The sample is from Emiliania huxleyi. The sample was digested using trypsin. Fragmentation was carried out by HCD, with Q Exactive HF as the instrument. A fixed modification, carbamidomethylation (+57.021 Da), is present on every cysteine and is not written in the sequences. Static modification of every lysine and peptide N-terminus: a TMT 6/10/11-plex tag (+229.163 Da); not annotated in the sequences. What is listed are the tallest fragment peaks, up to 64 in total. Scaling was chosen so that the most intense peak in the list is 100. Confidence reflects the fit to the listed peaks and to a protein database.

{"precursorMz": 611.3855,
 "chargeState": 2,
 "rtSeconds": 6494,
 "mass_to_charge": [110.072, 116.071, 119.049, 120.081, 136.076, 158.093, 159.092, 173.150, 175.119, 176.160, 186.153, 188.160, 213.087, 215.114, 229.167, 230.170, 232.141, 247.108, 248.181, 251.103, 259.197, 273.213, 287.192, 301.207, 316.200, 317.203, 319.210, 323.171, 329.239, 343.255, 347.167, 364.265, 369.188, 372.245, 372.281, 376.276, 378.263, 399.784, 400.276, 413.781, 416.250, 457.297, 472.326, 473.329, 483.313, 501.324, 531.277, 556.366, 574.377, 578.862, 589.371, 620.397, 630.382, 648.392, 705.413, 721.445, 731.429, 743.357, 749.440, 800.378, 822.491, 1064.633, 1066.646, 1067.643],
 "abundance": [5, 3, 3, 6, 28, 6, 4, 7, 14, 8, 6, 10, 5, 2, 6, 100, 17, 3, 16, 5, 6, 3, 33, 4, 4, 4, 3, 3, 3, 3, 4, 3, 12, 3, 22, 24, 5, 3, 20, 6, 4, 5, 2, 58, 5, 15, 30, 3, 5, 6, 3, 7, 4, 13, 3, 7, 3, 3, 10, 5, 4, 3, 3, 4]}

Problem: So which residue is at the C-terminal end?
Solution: Lysine, written K.

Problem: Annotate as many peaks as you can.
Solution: 120.08: F immonium; 230.17: tag ion; 259.20: a1; 287.19: b1; 372.28: a2; 376.28: y1; 400.28: b2; 473.33: y2; 483.31: b3-H2O; 501.32: b3; 556.37: y3-H2O; 574.38: y3; 620.40: a4; 630.38: b4-H2O; 648.39: b4; 721.45: y4; 731.43: b5-H2O; 749.44: b5; 822.49: y5

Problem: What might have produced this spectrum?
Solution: GITFTPK
Conf.: firm, 99%

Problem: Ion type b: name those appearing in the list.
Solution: b1, b2, b3, b4 and b5.

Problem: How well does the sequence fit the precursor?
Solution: Calculated m/z 611.3840 implies an error of +2.4 ppm.

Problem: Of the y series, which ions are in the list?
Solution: y1, y2, y3, y4 and y5.

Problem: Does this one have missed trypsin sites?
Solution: Zero.